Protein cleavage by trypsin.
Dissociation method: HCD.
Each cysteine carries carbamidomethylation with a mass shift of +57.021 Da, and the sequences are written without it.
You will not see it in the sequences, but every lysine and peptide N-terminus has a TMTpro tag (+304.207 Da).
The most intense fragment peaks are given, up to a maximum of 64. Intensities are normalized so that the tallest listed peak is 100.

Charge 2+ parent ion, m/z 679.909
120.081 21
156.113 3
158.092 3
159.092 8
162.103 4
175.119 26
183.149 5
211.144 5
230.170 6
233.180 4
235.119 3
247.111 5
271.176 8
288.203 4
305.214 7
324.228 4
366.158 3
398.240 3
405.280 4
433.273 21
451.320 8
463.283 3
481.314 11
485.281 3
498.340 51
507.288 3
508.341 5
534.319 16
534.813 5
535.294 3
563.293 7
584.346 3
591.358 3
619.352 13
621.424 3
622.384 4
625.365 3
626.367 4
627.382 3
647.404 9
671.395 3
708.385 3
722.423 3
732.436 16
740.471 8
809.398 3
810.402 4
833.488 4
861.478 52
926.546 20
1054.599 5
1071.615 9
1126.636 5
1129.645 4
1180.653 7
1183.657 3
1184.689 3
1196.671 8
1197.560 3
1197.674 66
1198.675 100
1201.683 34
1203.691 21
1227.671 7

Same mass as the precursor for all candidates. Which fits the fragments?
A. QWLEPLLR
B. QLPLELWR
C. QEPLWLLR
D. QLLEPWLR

Best fit: A
Matches among the b and y ions: 12 for A, 4 for B, 6 for C and 6 for D.

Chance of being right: 0.99
Peak labels:
- 861.478: b4
- 498.340: y4
- 175.119: y1
- 433.273: b1
- 926.546: y7
- 732.436: b3
- 619.352: b2
- 481.314: y4-NH3
- 1071.615: b6
- 159.092: imm(W)
- 271.176: y2-NH3
- 740.471: y6
- 305.214: cleaved tag
- 405.280: a1
- 324.228: int. PLL
- 288.203: y2
- 833.488: a4
- 1184.689: b7
- 158.092: y1-NH3
- 591.358: a2
- 671.395: precursor-NH3++
- 627.382: y5